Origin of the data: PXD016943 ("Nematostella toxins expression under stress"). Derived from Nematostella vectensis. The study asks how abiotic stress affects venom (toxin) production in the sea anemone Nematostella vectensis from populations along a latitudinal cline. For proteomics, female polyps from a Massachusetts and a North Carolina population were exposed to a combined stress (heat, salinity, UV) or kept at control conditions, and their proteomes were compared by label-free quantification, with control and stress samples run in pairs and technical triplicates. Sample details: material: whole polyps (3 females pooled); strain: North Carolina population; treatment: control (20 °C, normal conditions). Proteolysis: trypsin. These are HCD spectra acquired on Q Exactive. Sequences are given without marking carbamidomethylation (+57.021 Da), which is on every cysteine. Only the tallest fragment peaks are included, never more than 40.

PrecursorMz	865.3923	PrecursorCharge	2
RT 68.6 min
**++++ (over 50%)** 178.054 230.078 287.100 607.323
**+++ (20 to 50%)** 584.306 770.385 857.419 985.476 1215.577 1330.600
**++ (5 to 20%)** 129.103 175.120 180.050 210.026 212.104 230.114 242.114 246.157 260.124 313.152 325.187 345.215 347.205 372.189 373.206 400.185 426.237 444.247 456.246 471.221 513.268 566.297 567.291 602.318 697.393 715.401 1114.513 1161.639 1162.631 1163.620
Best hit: NDGIDTEQSYPYTAR
Estimated probability: 99%
Modified residues: none | Formula: C73H108N20O29 | Theoretical neutral mass: 1728.7591 Da | Mass error: +6.3 ppm | Protein's organism: Nematostella vectensis | Stretches of unproven order: N1-D2, P11-Y12
Marked peaks:
175.120	y1
230.078	b2
246.157	y2
287.100	b3
347.205	y3
372.189	a4
400.185	b4
607.323	y5
770.385	y6
857.419	y7
985.476	y8
1114.513	y9
1215.577	y10
1330.600	y11